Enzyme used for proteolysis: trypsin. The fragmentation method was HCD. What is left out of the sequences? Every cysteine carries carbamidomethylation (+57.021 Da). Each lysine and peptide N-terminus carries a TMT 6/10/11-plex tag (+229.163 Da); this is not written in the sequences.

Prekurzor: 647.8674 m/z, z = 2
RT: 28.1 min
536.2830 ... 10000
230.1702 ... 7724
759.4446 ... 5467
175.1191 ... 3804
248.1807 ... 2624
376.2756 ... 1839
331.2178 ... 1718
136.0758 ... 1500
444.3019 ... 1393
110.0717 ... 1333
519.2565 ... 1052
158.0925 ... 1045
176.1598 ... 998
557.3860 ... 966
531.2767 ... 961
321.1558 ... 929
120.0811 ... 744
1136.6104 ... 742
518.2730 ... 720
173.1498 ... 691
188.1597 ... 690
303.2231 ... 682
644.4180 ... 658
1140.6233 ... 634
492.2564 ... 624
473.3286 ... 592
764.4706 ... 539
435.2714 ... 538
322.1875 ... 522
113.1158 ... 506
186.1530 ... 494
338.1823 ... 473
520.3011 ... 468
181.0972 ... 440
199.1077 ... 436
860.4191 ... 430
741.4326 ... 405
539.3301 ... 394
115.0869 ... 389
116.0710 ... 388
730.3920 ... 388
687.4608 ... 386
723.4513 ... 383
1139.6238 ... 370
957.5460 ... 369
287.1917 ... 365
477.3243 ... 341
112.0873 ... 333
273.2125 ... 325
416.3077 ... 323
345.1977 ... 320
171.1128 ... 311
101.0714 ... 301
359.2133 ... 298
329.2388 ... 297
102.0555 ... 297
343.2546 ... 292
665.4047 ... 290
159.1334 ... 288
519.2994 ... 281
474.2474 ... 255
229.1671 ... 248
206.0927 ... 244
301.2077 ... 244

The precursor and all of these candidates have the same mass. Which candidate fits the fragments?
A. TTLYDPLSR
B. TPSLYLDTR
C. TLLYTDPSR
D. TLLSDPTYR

Candidate D.

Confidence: 99%
Peak annotations: {"112.0873": "Imm-R-NH3", "136.0758": "Imm-Y", "158.0925": "y1-NH3", "171.1128": "internal PT-CO", "175.1191": "y1", "181.0972": "internal PT-H2O", "199.1077": "internal PT", "230.1702": "intact tag", "303.2231": "a1", "321.1558": "y2-NH3", "331.2178": "b1", "338.1823": "y2", "416.3077": "a2", "444.3019": "b2", "474.2474": "y8-NH3++", "518.2730": "y4-H2O", "519.2565": "y4-NH3", "536.2830": "y4", "557.3860": "b3", "644.4180": "b4", "741.4326": "b5-H2O", "759.4446": "b5", "957.5460": "b7"}